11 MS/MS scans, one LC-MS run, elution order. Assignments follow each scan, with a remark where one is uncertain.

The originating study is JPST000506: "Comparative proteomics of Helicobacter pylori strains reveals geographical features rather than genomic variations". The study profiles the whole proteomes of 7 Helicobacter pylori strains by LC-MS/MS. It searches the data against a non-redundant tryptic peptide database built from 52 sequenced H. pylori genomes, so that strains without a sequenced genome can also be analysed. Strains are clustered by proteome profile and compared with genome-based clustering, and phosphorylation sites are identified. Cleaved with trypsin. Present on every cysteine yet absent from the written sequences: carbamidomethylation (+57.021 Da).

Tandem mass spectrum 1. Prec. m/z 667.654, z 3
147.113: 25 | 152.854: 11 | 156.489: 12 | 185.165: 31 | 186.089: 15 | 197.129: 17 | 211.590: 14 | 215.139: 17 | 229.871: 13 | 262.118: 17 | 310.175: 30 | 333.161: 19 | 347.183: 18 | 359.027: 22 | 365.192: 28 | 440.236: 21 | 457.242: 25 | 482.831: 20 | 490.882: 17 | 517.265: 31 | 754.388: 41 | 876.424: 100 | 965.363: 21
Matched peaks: 147.113 (y1); 310.175 (y2); 457.242 (y3); 876.424 (y7); 365.192 (b3); 754.388 (b6); 347.183 (b3-H2O); 186.089 (internal-NA); 262.118 (internal-FN); 333.161 (internal-FNA)
Likeliest peptide: NLHFLENQESFNAFYK (prob. 90%)

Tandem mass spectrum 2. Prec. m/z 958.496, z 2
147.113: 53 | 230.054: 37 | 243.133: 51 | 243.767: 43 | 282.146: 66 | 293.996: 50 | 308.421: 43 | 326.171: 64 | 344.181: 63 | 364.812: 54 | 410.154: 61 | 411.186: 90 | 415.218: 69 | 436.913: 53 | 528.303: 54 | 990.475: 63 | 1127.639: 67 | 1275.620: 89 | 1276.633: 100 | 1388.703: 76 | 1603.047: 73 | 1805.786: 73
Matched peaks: 147.113 (y1); 1275.620 (y11); 1388.703 (y12); 344.181 (b3); 415.218 (b4); 528.303 (b5); 326.171 (b3-H2O); 1276.633 (y11 13C)
Likeliest peptide: ETLALIAEIEKDNEEAK (prob. 90%)

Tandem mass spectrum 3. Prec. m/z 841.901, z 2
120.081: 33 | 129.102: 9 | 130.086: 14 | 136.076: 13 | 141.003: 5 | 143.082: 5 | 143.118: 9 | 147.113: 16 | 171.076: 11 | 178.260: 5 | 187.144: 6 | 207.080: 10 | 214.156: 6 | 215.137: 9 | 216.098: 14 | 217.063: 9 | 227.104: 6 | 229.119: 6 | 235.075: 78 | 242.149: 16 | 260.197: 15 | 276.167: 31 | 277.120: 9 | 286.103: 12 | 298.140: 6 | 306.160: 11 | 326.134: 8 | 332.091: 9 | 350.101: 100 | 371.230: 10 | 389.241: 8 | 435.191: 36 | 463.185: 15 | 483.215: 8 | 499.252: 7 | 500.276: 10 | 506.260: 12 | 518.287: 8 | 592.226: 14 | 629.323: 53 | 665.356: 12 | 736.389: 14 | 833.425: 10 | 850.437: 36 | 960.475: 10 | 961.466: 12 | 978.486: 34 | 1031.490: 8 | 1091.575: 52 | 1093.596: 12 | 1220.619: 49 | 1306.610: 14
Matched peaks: 147.113 (y1); 260.197 (y2); 389.241 (y3); 518.287 (y4); 665.356 (y5); 736.389 (y6); 850.437 (y7); 978.486 (y8); 1091.575 (y9); 1220.619 (y10); 235.075 (b2); 350.101 (b3); 463.185 (b4); 592.226 (b5); 129.102 (y1-H2O); 130.086 (y1-NH3); 371.230 (y3-H2O); 500.276 (y4-H2O); 960.475 (y8-H2O); 961.466 (y8-NH3); 171.076 (b2-CH4SO); 217.063 (b2-H2O); 286.103 (b3-CH4SO); 332.091 (b3-H2O); 207.080 (a2); 435.191 (a4); 214.156 (internal-LQ-CO); 229.119 (internal-DL); 242.149 (internal-LQ); 277.120 (internal-FE); 120.081 (Imm-F)
Likeliest peptide: M(ox)SDLELQNAFEELK (prob. 99%)

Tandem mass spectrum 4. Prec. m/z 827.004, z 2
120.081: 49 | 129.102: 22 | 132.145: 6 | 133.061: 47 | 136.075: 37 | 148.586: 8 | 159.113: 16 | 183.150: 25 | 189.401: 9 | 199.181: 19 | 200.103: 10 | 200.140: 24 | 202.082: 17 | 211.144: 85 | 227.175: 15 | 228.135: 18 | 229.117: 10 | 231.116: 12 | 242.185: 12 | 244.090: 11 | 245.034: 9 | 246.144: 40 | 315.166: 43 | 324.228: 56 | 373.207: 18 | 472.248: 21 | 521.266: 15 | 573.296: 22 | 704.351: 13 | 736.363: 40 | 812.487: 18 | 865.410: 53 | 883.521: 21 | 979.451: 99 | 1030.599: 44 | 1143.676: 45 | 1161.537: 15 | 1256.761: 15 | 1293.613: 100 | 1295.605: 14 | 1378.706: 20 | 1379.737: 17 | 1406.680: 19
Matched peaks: 373.207 (y3); 812.487 (y7); 883.521 (y8); 1030.599 (y9); 1143.676 (y10); 1256.761 (y11); 129.102 (y1-H2O); 159.113 (a2); 120.081 (Imm-F)
Likeliest peptide: SVPLILFAPTLKPEK (prob. 90%)

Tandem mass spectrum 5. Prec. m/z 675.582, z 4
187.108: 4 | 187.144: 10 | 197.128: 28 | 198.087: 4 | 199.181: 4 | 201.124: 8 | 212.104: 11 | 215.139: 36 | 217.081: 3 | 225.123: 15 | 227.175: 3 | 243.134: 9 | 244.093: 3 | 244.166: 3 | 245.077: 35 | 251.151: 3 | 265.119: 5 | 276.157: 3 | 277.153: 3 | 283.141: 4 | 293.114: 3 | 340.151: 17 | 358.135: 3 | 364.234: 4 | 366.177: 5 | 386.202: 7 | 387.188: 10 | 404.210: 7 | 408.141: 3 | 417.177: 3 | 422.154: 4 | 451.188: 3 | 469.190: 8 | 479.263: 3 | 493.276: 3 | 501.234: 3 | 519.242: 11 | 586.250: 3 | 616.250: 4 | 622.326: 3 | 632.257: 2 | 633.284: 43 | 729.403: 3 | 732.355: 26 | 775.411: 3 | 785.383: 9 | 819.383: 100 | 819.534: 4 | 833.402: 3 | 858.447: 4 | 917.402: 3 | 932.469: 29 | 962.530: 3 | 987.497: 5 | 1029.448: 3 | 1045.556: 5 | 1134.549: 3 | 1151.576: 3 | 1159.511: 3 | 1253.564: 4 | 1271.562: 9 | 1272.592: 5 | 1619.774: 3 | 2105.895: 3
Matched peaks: 276.157 (y2); 404.210 (y3); 519.242 (y4); 633.284 (y5); 732.355 (y6); 819.383 (y7); 932.469 (y8); 1045.556 (y9); 243.134 (b2); 1271.562 (b10); 386.202 (y3-H2O); 387.188 (y3-NH3); 501.234 (y4-H2O); 616.250 (y5-NH3); 225.123 (b2-H2O); 340.151 (b3-H2O); 469.190 (b4-H2O); 632.257 (b5-H2O); 1253.564 (b10-H2O); 215.139 (a2); 187.108 (internal-SV); 199.181 (internal-LI-CO); 201.124 (internal-IS); 212.104 (internal-PN); 217.081 (internal-DE-CO); 227.175 (internal-LI); 244.093 (internal-DQ); 245.077 (internal-DE); 251.151 (internal-LH); 265.119 (internal-EY-CO); 283.141 (internal-PNA); 293.114 (internal-EY); 358.135 (internal-NDQ); 364.234 (internal-LHL); 408.141 (internal-DEY); 422.154 (internal-EYE); 493.276 (internal-ELHL)
Likeliest peptide: ELDEYEELHLPNATLISVNDQEK (prob. 90%)

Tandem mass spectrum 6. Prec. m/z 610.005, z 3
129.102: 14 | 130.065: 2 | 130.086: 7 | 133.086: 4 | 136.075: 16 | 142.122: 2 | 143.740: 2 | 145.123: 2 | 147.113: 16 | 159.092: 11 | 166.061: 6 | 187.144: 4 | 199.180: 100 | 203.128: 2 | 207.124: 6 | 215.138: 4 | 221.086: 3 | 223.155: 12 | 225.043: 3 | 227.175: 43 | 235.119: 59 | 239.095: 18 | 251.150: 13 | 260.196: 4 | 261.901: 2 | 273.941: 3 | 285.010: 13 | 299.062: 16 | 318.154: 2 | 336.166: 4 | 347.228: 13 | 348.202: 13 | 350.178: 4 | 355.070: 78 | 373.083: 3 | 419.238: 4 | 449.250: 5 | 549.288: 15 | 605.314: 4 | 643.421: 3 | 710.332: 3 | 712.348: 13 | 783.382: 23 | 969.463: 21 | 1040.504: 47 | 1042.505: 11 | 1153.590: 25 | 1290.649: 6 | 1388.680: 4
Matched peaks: 147.113 (y1); 260.196 (y2); 347.228 (y3); 549.288 (y5); 712.348 (y6); 783.382 (y7); 969.463 (y8); 1040.504 (y9); 1153.590 (y10); 1290.649 (y11); 227.175 (b2); 129.102 (y1-H2O); 130.086 (y1-NH3); 199.180 (a2); 187.144 (internal-LT-CO); 207.124 (internal-PH-CO); 215.138 (internal-LT); 223.155 (internal-HI-CO); 235.119 (internal-PH); 251.150 (internal-HI); 318.154 (internal-TPH-H2O); 336.166 (internal-TPH); 348.202 (internal-PHI); 419.238 (internal-PHIA); 449.250 (internal-LTPH); 605.314 (internal-PHIAW); 136.075 (Imm-Y); 159.092 (Imm-W)
Likeliest peptide: LLLTPHIAWAYSDSLK (prob. 99%)

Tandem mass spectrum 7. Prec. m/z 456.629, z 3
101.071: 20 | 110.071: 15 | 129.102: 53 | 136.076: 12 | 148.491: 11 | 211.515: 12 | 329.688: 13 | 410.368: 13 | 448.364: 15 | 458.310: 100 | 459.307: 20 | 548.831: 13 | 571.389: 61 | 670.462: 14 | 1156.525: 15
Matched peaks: 458.310 (y4); 571.389 (y5); 670.462 (y6); 101.071 (Imm-Q); 459.307 (y4 13C)
Likeliest peptide: KNTILQVIGIIR (prob. 90%)

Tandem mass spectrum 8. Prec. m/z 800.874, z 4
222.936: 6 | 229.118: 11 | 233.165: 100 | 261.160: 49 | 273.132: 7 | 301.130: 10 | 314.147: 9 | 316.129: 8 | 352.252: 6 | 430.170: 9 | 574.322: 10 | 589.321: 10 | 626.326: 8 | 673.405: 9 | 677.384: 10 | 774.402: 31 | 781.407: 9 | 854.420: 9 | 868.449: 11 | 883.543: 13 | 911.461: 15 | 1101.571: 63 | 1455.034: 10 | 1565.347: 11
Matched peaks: 589.321 (y5); 774.402 (y7); 911.461 (y8); 261.160 (b2); 1101.571 (b9); 233.165 (a2); 229.118 (internal-EV); 273.132 (internal-NW-CO); 301.130 (internal-NW); 314.147 (internal-AQN); 316.129 (internal-WE); 430.170 (internal-NWE)
Likeliest peptide: FLAQNWEVLECDGHDYQAIHNALEEAK (prob. 60%) / something else (prob. 40%)

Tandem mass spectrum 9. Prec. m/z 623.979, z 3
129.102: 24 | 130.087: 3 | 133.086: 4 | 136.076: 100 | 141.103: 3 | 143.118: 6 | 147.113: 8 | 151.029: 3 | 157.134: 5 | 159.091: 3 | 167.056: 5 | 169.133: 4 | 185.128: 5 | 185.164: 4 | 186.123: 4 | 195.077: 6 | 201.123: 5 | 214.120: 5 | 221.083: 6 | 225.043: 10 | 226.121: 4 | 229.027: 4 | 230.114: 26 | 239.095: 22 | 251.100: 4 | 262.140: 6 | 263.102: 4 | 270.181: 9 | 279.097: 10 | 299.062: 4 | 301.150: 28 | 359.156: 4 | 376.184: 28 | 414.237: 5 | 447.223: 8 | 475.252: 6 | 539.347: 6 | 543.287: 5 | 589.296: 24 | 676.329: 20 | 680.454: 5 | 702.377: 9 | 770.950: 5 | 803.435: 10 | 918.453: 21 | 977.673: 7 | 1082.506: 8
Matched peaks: 147.113 (y1); 262.140 (y2); 376.184 (y3); 475.252 (y4); 589.296 (y5); 702.377 (y6); 803.435 (y7); 918.453 (y8); 230.114 (b2); 301.150 (b3); 414.237 (b4); 676.329 (b6); 129.102 (y1-H2O); 130.087 (y1-NH3); 359.156 (y3-NH3); 157.134 (internal-AL-CO); 185.128 (internal-AL); 186.123 (internal-NV-CO); 214.120 (internal-NV); 251.100 (internal-YD-CO); 263.102 (internal-FD); 279.097 (internal-YD); 447.223 (internal-ALFD); 136.076 (Imm-Y)
Likeliest peptide: TQALFDIYDTLNVNDK (prob. 99%)

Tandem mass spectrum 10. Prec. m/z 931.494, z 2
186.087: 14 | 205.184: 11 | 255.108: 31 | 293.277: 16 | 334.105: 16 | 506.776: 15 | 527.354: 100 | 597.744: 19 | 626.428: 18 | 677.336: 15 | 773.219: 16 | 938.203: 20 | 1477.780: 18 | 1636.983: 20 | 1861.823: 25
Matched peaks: 527.354 (y5); 626.428 (y6); 186.087 (b2); 255.108 (b3-H2O); 334.105 (internal-GEM(ox))
Likeliest peptide: NASIGEM(ox)FQELVPIGIK (prob. 60%) / something else (prob. 40%)

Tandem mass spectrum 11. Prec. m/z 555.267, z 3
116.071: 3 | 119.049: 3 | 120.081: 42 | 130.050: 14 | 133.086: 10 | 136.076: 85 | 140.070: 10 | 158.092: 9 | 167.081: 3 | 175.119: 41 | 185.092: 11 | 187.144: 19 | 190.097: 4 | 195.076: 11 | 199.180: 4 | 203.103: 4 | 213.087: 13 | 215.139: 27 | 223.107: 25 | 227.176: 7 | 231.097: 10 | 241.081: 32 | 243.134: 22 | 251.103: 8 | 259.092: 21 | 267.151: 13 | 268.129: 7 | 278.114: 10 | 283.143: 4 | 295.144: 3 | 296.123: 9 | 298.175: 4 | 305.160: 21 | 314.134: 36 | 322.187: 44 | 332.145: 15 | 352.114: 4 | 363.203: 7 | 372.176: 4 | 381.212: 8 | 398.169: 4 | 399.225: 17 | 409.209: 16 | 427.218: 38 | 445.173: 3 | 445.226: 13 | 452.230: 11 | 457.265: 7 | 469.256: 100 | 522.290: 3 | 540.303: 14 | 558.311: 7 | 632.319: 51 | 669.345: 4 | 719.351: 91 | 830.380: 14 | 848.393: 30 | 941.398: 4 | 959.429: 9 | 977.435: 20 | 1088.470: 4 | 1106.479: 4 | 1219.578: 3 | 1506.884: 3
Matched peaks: 175.119 (y1); 322.187 (y2); 469.256 (y3); 632.319 (y4); 719.351 (y5); 848.393 (y6); 977.435 (y7); 1106.479 (y8); 231.097 (b2); 332.145 (b3); 445.226 (b4); 558.311 (b5); 158.092 (y1-NH3); 305.160 (y2-NH3); 452.230 (y3-NH3); 830.380 (y6-H2O); 959.429 (y7-H2O); 1088.470 (y8-H2O); 213.087 (b2-H2O); 314.134 (b3-H2O); 427.218 (b4-H2O); 540.303 (b5-H2O); 669.345 (b6-H2O); 203.103 (a2); 187.144 (internal-TL-CO); 199.180 (internal-LL-CO); 215.139 (internal-TL); 223.107 (internal-SY-CO); 227.176 (internal-LL); 241.081 (internal-EE-H2O); 243.134 (internal-LE); 251.103 (internal-SY); 259.092 (internal-EE); 267.151 (internal-FF-CO); 295.144 (internal-FF); 372.176 (internal-LEE); 398.169 (internal-SYF); 457.265 (internal-TLLE); 120.081 (Imm-F); 136.076 (Imm-Y)
Likeliest peptide: ETTLLEEESYFFR (prob. 99%)